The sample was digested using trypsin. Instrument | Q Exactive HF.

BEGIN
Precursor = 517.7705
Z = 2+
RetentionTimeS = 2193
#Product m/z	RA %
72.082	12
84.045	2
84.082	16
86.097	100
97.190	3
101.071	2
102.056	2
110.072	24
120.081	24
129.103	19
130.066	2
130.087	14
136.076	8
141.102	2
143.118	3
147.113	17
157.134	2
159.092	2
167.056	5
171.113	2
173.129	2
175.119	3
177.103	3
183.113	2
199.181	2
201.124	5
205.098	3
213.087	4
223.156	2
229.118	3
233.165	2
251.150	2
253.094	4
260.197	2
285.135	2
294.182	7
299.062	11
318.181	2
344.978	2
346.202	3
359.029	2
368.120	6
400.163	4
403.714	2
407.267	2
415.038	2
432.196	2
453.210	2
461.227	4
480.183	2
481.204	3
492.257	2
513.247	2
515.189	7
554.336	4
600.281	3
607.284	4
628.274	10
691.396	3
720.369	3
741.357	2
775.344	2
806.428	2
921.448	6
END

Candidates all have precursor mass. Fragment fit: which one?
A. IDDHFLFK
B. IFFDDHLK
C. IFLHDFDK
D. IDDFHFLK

Answer: A
Matched ions (b and y): 14 for A, 5 for B, 3 for C and 12 for D.

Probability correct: 99%
Peak labels: 86.097 (immonium L/I), 110.072 (immonium H), 120.081 (immonium F), 129.103 (y1-H2O), 147.113 (y1), 84.082 (immonium K-NH3), 130.087 (y1-NH3), 628.274 (b5), 515.189 (internal DDHF), 294.182 (y2), 921.448 (y7), 368.120 (internal DDH), 201.124 (a2), 400.163 (internal DHF), 461.227 (y7++), 253.094 (internal DH), 554.336 (y4), 600.281 (a5), 229.118 (b2), 481.204 (b4), 691.396 (y5), 346.202 (y5++), 741.357 (b6), 453.210 (a4), 407.267 (y3), 513.247 (internal DHFL), 806.428 (y6), 403.714 (y6++), 285.135 (internal HF)